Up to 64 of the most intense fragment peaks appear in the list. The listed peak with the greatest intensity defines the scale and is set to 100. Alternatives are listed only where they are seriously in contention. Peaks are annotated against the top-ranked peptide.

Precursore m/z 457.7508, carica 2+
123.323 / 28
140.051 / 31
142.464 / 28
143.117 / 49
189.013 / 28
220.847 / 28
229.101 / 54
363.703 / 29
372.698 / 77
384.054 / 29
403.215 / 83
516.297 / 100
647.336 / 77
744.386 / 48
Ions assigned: 403.215 is y3 +PMR, 516.297 is y4 +I, 647.336 is y5 +M, 744.386 is y6 +P, 372.698 is y6²⁺, 143.117 is a2, 229.101 is internal PM
Shortlist: {"GLPMIPMR": "99%"}
Elemental formula: C40H71N11O9S2; Monoisotopic mass: 913.4878 Da; Error: -0.8 ppm; Explained intensity: 71%; Neutral mass: 913.487 Da; Order taken from the database: G1-L2, P6-R8

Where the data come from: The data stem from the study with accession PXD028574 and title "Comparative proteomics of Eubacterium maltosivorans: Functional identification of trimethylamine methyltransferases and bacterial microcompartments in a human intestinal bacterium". Sample from Eubacterium maltosivorans. Eubacterium maltosivorans, a human gut bacterium, was grown on different quaternary amines (carnitine, choline, betaine) and a further condition to identify proteins such as trimethylamine methyltransferases and bacterial microcompartment proteins involved in their degradation. Each condition was done in two biological replicates and analysed by shotgun proteomics. Experimental condition: material: cells; medium: basal medium with 2.5 g/L peptone and 2.5 g/L yeast extract; time: late exponential phase. Digestion of the proteins employed trypsin. Recorded with HCD fragmentation (instrument: Orbitrap Exploris 480).